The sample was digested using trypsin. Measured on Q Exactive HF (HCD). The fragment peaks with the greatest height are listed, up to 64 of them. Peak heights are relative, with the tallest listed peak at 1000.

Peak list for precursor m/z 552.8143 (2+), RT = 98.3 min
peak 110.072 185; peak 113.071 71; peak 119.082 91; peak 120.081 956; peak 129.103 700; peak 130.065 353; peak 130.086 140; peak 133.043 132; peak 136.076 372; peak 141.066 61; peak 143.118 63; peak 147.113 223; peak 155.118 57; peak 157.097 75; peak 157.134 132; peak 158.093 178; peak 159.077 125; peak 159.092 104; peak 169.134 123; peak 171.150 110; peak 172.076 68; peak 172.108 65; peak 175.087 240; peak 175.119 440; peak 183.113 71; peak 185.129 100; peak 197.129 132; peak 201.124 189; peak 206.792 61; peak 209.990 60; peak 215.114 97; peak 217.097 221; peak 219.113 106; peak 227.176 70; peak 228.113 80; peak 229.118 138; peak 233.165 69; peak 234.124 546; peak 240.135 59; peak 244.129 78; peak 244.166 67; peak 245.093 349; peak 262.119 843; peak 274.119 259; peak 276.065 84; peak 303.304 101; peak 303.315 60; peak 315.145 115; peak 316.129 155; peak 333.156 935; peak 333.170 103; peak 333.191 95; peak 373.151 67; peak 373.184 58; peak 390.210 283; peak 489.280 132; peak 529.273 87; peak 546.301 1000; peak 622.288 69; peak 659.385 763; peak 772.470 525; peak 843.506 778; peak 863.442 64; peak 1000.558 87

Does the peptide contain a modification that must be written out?
No, none.

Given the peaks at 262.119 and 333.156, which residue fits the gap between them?
Gap 71.037: alanine (A), residue mass 71.037.

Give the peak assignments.
175.119 is y(1) +R, 333.191 is y(3) +TG, 390.210 is y(4) +G, 489.280 is y(5) +V, 546.301 is y(6) +G, 659.385 is y(7) +L, 772.470 is y(8) +L, 843.506 is y(9) +A, 262.119 is b(2) +NF, 333.156 is b(3) +A, 158.093 is y(1)-NH3, 215.114 is y(2)-NH3, 373.184 is y(4)-NH3, 529.273 is y(6)-NH3, 245.093 is b(2)-NH3, 315.145 is b(3)-H2O, 316.129 is b(3)-NH3, 234.124 is a(2), 129.103 is internal-GV-CO, 141.066 is internal-GT-H2O, 157.097 is internal-GV, 157.134 is internal-AL-CO, 159.077 is internal-GT, 185.129 is internal-AL, 219.113 is internal-FA, 227.176 is internal-LL, 120.081 is immonium F

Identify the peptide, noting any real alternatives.
1) NFALLGVGTGR: secure, 99%

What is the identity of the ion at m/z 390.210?
The m/z 390.210 peak is y(4), meaning the last 4 residues (GTGR), charge 1+.

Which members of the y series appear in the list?
y1, y3, y4, y5, y6, y7, y8 and y9.